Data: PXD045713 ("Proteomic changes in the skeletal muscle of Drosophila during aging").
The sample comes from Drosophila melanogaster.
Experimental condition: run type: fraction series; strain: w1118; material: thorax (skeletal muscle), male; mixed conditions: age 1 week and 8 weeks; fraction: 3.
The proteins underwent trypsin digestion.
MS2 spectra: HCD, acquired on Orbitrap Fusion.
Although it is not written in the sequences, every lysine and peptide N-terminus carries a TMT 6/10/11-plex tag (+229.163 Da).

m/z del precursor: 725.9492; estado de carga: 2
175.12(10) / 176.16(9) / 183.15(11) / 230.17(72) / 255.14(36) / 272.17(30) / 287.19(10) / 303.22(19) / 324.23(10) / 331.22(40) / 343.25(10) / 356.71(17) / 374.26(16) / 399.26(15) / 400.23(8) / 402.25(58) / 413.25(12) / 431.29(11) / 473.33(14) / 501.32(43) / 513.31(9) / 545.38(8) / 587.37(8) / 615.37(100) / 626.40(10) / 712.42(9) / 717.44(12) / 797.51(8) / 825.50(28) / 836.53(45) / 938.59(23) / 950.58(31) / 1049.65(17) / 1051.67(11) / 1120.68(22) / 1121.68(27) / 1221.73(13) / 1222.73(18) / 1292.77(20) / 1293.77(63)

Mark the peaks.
{"y1": 175.12, "tag ion": 230.17, "y2-NH3": 255.14, "y2": 272.17, "a1": 303.22, "internal PIL": 324.23, "b1": 331.22, "a2": 374.26, "y3": 400.23, "b2": 402.25, "a3": 473.33, "b3": 501.32, "y4": 513.31, "a4": 587.37, "b4": 615.37, "y5": 626.40, "b5": 712.42, "precursor-NH3^2": 717.44, "a6": 797.51, "b6": 825.50, "y7": 836.53, "b7": 938.59, "y8": 950.58, "y9": 1049.65, "b8": 1051.67, "y10": 1120.68, "y10 13C": 1121.68}

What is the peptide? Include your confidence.
TAVNPILLQPR
Estimated confidence: confident

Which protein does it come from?
Probable cytochrome P450 12e1, mitochondrial (Cyp12e1, Q9VGZ0), residues 148 to 158.

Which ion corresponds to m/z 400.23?
m/z 400.23 = y3; the last 3 residues (QPR), charge 1+.